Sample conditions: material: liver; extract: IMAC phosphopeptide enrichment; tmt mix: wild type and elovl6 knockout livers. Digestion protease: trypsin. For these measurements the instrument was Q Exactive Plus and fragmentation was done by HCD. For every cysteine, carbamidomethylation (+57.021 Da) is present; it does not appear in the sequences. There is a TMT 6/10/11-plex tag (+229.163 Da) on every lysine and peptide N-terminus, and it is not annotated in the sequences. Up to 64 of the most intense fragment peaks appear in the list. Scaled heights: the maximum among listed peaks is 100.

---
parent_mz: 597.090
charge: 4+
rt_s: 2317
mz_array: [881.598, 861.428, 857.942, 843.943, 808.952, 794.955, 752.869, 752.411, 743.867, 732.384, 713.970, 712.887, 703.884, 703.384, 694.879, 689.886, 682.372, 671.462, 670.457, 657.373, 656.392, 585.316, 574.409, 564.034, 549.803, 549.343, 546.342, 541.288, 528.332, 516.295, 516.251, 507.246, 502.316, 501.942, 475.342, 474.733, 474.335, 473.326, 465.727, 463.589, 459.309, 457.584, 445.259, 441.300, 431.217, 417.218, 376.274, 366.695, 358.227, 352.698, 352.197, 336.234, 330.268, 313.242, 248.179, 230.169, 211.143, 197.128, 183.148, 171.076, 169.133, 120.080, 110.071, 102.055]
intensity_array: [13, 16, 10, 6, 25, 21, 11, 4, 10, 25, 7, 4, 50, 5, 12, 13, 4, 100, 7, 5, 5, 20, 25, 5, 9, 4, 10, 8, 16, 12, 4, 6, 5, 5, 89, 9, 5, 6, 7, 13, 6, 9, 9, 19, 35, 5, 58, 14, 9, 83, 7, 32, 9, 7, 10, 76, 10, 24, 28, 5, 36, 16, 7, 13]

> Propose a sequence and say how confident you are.
QSAS(ph)FESTKPIPVVK, probability 0.99

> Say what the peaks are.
[(376.274, "y1"), (475.342, "y2"), (574.409, "y3"), (671.462, "y4"), (336.234, "y4 2+"), (881.598, "y6"), (441.300, "y6 2+"), (670.457, "y8 2+"), (713.970, "y9 2+"), (358.227, "b1"), (445.259, "b2"), (516.295, "b3"), (752.869, "b9 2+"), (857.942, "b11 2+"), (585.316, "b4-H3PO4"), (732.384, "b5-H3PO4"), (861.428, "b6-H3PO4"), (703.884, "b9-H3PO4 2+"), (743.867, "b9-H2O 2+"), (752.411, "b10-H3PO4 2+"), (808.952, "b11-H3PO4 2+"), (169.133, "PV-CO internal"), (183.148, "PI-CO internal"), (197.128, "PV internal"), (211.143, "PI internal"), (459.309, "TK internal"), (528.332, "STK-H2O internal"), (546.342, "STK internal"), (102.055, "imm(E)"), (120.080, "imm(F)"), (230.169, "whole tag")]